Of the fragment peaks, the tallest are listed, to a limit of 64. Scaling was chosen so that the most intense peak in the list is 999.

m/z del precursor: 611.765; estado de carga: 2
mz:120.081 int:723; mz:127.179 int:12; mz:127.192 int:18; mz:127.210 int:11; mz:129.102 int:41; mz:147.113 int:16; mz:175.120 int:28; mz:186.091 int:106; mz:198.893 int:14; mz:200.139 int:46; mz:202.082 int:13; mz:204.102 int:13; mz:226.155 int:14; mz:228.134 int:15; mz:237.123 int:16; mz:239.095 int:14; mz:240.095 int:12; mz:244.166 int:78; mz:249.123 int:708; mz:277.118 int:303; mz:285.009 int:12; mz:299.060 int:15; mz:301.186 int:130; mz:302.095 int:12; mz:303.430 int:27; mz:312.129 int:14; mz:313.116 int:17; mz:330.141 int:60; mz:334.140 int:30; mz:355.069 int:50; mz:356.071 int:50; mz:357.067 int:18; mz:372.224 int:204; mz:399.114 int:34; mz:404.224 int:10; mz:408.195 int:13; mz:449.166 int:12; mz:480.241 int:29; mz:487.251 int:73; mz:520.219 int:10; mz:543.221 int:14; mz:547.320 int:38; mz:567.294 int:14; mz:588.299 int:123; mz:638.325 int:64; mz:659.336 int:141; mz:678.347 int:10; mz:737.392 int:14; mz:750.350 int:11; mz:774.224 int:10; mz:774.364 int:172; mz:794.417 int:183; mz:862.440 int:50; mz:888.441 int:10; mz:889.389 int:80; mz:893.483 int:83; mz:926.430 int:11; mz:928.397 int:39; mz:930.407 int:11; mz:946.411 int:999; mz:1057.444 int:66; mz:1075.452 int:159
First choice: FEGDDATDAGPK (99%)
Elemental formula: C51H75N13O22
Protein: Phosphatidylinositol-binding clathrin assembly protein (Picalm, A0A2B4T1I6)
Matched peaks: imm. F at 120.081, y1-H2O at 129.102, y1 at 147.113, y2-H2O at 226.155, y2 at 244.166, a2 at 249.123, b2 at 277.118, y3 at 301.186, b3 at 334.140, y4 at 372.224, b4 at 449.166, y5 at 487.251, y6 at 588.299, y7 at 659.336, y8 at 774.364, y9 at 889.389, y10-H2O at 928.397, y10 at 946.411, y11-H2O at 1057.444, y11 at 1075.452

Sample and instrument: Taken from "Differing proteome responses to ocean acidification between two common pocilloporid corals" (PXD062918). Organism: Stylophora pistillata. Experimental condition: material: whole body tissue; treatment: seawater pCO2 ~480 ppm (control); time: 62 days; medium: seawater at 28 C; method: Q Exactive HF, label-free. Digested with trypsin. Fragmentation = HCD.